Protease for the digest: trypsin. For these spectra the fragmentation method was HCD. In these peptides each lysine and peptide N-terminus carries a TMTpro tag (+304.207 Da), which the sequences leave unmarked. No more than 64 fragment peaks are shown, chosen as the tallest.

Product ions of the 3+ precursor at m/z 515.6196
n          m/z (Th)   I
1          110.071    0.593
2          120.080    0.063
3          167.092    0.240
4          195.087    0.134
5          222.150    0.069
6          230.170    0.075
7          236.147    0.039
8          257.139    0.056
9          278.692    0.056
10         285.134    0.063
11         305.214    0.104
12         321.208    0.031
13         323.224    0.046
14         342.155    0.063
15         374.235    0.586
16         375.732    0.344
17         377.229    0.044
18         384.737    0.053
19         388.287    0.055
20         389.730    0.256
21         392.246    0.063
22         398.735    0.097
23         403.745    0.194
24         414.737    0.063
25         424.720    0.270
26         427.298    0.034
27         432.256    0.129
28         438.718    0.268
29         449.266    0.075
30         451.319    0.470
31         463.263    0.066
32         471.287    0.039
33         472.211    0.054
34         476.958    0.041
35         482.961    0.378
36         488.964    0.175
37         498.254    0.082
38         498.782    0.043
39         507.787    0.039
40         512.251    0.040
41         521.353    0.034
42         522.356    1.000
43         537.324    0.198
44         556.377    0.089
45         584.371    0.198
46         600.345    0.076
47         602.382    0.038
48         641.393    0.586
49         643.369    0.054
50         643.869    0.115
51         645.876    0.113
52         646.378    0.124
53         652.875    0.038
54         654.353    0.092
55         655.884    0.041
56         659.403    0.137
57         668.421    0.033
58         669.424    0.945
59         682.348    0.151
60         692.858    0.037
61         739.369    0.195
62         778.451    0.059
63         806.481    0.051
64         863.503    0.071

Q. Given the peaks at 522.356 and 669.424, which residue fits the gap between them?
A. They sit 147.068 apart, and that matches phenylalanine (F) (residue mass 147.068).

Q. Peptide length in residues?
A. The peptide is 8 residues long.

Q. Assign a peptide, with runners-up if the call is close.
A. S(ph)PLGHFAK [secure]

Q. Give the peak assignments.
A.
y1	451.319
y2	522.356
y3	669.424
y4	806.481
y4++	403.745
y5	863.503
y5++	432.256
y7++	537.324
b1	472.211
b3	682.348
b4	739.369
b5++	438.718
b6++	512.251
b2-H3PO4	471.287
b3-H3PO4	584.371
b4-H3PO4	641.393
b5-H3PO4	778.451
b5-H3PO4++	389.730
b6-H3PO4++	463.263
b7-H3PO4++	498.782
a3	654.353
parent-H3PO4+++	482.961
int. GH-CO	167.092
int. GH	195.087
int. HF-CO	257.139
int. HF	285.134
int. GHF	342.155
imm. H	110.071
imm. F	120.080
cleaved tag	305.214

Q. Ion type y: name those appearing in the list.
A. y1, y2, y3, y4, y5 and y7.